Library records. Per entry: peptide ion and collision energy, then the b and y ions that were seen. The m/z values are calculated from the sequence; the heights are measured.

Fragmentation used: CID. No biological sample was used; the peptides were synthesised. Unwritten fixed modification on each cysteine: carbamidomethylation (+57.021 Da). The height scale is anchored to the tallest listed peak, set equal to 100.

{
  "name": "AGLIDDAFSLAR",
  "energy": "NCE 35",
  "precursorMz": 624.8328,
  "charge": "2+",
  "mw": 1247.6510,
  "masses": [175.119,242.150,246.156,332.692,355.234,359.240,390.206,446.272,470.261,504.261,560.803,585.288,589.314,593.341,656.325,664.378,779.405,803.393,890.425,894.432,1003.509,1007.516,1074.547,1120.600,1177.621],
  "heights": [1,18,8,1,14,9,1,36,10,9,16,7,3,33,11,16,26,15,5,100,5,31,5,1,1],
  "ann": ["y1","b3","y2","y6++","b4","y3","y7++","y4","b5","y9++","y10++","b6","y11++","y5","b7","y6","y7","b8","b9","y8","b10","y9","b11","y10","y11"]
}

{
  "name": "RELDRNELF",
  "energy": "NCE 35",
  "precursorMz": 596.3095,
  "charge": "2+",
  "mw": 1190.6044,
  "masses": [279.170,286.151,335.685,339.682,392.707,397.196,399.235,408.213,457.228,514.262,518.259,670.363,678.357,784.406,793.384,906.468,913.449,1026.533,1035.510],
  "heights": [2,4,8,1,14,1,4,1,51,100,1,2,59,1,4,10,1,1,8],
  "ann": ["y2","b2","b5++","y5++","b6++","y6++","b3","y3","b7++","b4","y8++","b5","y5","b6","y6","y7","b7","b8","y8"]
}

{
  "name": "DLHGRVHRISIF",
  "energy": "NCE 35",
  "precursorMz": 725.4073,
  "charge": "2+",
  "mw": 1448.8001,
  "masses": [229.118,279.170,366.177,366.202,386.727,408.217,423.199,436.261,479.286,486.268,514.312,542.810,542.822,579.300,586.326,611.352,635.388,642.868,667.894,678.368,772.446,815.427,871.515,971.528,1027.616,1084.612,1084.637,1171.644,1221.696,1284.728,1334.780],
  "heights": [1,1,2,2,1,1,1,1,2,6,2,8,8,4,8,10,5,23,100,3,5,3,6,1,1,1,1,1,1,1,1],
  "ann": ["b2","y2","b3","y3","y6++","b7++","b4","y7++","y4","b8++","y8++","b9++","y9++","b5","b10++","y10++","y5","b11++","y11++","b6","y6","b7","y7","b8","y8","b9","y9","b10","y10","b11","y11"]
}

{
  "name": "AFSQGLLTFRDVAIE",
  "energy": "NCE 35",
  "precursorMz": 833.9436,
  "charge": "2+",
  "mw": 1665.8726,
  "masses": [261.145,306.145,332.182,425.227,431.250,434.203,491.225,532.293,546.277,561.309,604.309,617.346,618.822,668.356,681.375,702.378,703.875,717.393,724.891,760.417,798.425,818.441,849.446,950.494,965.509,1063.578,1121.610,1176.662,1233.684,1236.637,1335.706,1361.742,1406.743,1448.774,1519.827,1595.843],
  "heights": [6,1,4,1,1,2,1,1,1,1,5,2,5,16,9,20,51,10,16,100,4,6,15,27,3,26,6,5,13,5,27,1,31,1,1,1],
  "ann": ["y2","b3","y3","y7++","y4","b4","b5","y9++","y5","b10++","b6","y11++","b11++","b12++","y12++","y6","b13++","b7","y13++","b14++","y14++","b8","y7","y8","b9","y9","b10","y10","y11","b11","b12","y12","b13","y13","b14","y14"]
}